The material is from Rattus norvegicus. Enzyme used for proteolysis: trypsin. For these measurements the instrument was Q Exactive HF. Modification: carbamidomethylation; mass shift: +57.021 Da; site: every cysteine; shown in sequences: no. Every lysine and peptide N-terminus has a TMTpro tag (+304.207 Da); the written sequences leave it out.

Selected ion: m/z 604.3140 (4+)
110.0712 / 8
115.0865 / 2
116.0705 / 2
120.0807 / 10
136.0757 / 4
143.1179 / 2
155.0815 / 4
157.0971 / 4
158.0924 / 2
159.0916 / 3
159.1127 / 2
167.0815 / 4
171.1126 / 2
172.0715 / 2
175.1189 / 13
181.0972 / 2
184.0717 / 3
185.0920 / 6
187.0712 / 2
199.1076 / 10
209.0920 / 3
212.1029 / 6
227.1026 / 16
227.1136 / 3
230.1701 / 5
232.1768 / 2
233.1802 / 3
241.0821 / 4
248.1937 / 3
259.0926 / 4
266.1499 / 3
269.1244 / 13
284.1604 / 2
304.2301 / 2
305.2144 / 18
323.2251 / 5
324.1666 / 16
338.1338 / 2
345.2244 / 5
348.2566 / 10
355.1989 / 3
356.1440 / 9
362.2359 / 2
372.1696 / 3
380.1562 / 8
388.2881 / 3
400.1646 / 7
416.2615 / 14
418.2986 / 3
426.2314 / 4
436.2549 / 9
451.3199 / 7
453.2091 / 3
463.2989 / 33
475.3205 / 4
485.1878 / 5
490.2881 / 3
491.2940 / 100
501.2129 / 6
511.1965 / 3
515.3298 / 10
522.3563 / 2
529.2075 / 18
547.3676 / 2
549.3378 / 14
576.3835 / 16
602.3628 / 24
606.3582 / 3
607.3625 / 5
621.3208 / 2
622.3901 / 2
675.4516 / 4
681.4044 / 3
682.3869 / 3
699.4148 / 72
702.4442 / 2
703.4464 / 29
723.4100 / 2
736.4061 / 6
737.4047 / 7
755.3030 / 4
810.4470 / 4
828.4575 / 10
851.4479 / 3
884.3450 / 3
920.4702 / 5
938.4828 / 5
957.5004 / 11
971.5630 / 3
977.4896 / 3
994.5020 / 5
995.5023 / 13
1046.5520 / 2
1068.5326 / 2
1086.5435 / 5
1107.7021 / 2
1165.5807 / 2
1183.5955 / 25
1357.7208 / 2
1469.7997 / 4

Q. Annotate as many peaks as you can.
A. 175.1189: y1 +R; 345.2244: y3 +AV; 416.2615: y4 +A; 515.3298: y5 +V; 602.3628: y6 +S; 699.4148: y7 +P; 828.4575: y8 +E; 957.5004: y9 +E; 1086.5435: y10 +E; 1183.5955: y11 +P; 491.2940: b1 +W; 703.4464: b3 +IV; 971.5630: b7; 158.0924: y1-NH3; 681.4044: y7-H2O; 682.3869: y7-NH3; 810.4470: y8-H2O; 1068.5326: y10-H2O; 1165.5807: y11-H2O; 463.2989: a1; 576.3835: a2; 675.4516: a3; 143.1179: int(VA-CO); 155.0815: int(PG); 157.0971: int(PS-CO); 167.0815: int(PS-H2O); 171.1126: int(VA); 172.0715: int(GGG); 185.0920: int(PS); 199.1076: int(EP-CO); 209.0920: int(EP-H2O); 212.1029: int(PGG); 227.1026: int(EP); 241.0821: int(EE-H2O); 259.0926: int(EE); 266.1499: int(PSV-H2O); 269.1244: int(PGGG); 284.1604: int(PSV); 338.1338: int(EPE-H2O); 355.1989: int(PSVA); 356.1440: int(EPE); 400.1646: int(PGGGM); 426.2314: int(PSVAA); 485.1878: int(EPEE); 529.2075: int(PGGGME); 159.0916: imm. W; 305.2144: tag ion

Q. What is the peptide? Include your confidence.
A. {"WIVPGGGMEPEEEPSVAAVR": "high"}

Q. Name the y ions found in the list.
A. y1, y3, y4, y5, y6, y7, y8, y9, y10 and y11.

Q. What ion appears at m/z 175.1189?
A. m/z 175.1189: y1, the last residue (R), charge 1+.